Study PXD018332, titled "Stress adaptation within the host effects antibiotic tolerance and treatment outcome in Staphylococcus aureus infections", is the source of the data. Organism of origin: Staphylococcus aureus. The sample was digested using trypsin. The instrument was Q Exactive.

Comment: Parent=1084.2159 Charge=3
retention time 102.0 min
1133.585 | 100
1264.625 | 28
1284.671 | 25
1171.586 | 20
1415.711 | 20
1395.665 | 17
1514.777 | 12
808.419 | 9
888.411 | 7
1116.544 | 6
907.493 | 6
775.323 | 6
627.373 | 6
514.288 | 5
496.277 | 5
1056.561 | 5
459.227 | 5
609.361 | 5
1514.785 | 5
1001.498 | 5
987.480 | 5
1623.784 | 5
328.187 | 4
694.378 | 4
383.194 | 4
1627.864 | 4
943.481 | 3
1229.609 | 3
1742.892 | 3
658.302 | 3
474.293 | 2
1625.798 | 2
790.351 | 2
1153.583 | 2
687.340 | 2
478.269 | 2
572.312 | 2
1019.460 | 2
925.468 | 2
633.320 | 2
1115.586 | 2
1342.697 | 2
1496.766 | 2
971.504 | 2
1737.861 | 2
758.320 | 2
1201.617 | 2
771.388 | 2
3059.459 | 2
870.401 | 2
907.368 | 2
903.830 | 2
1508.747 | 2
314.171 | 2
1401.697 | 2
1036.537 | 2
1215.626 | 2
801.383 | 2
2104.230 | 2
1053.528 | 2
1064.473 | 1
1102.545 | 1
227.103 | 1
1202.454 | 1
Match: EAISLLSNDIDIMVLDIMMPEVNGYDIVK (firm)
Modifications: none
Elemental formula: C143H236N32O47S3
Error: +1.1 ppm
Explained intensity: 78%
From protein: Response regulator SaeR (saeR, Q99VR7)
Organism: Staphylococcus aureus
Neutral mass: 3249.626 Da
Fragment annotation:
1133.585 | 100 <y10+>
1264.625 | 28 <y11+>
1284.671 | 25 <b12+>
1171.586 | 20 <b11+>
1415.711 | 20 <b13+>
1395.665 | 17 <y12+>
1514.777 | 12 <b14+>
808.419 | 9 <y7+>
888.411 | 7 <?>
1116.544 | 6 <?>
907.493 | 6 <y8+>
775.323 | 6 <?>
627.373 | 6 <b6+>
514.288 | 5 <b5+>
496.277 | 5 <b5-H2O+>
1056.561 | 5 <b10+>
459.227 | 5 <DIMV internal>
609.361 | 5 <b6-H2O+>
1514.785 | 5 <?>
1001.498 | 5 <?>
987.480 | 5 <?>
1623.784 | 5 <y14+>
328.187 | 4 <VLD internal>
694.378 | 4 <y6+>
383.194 | 4 <b4-H2O+>
1627.864 | 4 <b15+>
943.481 | 3 <b9+>
1229.609 | 3 <?>
1742.892 | 3 <b16+>
658.302 | 3 <?>
474.293 | 2 <y4+>
1625.798 | 2 <?>
790.351 | 2 <?>
1153.583 | 2 <b11-H2O+>
687.340 | 2 <?>
478.269 | 2 <?>
572.312 | 2 <?>
1019.460 | 2 <?>
925.468 | 2 <b9-H2O+>
633.320 | 2 <?>
1115.586 | 2 <?>
1342.697 | 2 <?>
1496.766 | 2 <b14-H2O+>
971.504 | 2 <?>
1737.861 | 2 <?>
758.320 | 2 <?>
1201.617 | 2 <?>
771.388 | 2 <?>
3059.459 | 2 <?>
870.401 | 2 <?>
907.368 | 2 <?>
903.830 | 2 <?>
1508.747 | 2 <y13+>
314.171 | 2 <b3+>
1401.697 | 2 <?>
1036.537 | 2 <y9+>
1215.626 | 2 <?>
801.383 | 2 <?>
2104.230 | 2 <?>
1053.528 | 2 <?>
1064.473 | 1 <?>
1102.545 | 1 <?>
227.103 | 1 <PE internal>
1202.454 | 1 <?>